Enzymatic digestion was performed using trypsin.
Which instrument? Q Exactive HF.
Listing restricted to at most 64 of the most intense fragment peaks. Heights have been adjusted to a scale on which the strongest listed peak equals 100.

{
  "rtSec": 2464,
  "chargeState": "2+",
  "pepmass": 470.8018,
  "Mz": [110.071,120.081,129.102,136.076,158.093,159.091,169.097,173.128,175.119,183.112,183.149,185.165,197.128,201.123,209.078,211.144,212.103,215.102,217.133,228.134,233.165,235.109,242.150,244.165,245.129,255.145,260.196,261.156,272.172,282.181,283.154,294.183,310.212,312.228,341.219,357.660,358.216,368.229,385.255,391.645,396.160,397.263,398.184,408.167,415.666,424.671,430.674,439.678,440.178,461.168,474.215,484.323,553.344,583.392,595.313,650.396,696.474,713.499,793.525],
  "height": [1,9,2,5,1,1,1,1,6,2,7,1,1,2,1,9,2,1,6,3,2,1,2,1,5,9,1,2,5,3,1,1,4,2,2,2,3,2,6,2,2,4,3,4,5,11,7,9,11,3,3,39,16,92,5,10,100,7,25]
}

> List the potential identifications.
FPLVVLPR [confident]

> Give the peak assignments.
175.119 y1 +R
272.172 y2 +P
385.255 y3 +L
484.323 y4 +V
583.392 y5 +V
696.474 y6 +L
793.525 y7 +P
397.263 y7^2+
245.129 b2 +FP
358.216 b3 +L
158.093 y1-17
255.145 y2-17
368.229 y3-17
217.133 a2
183.149 int(PL-28)
211.144 int(PL)
310.212 int(PLV)
312.228 int(LVV)
120.081 imm. F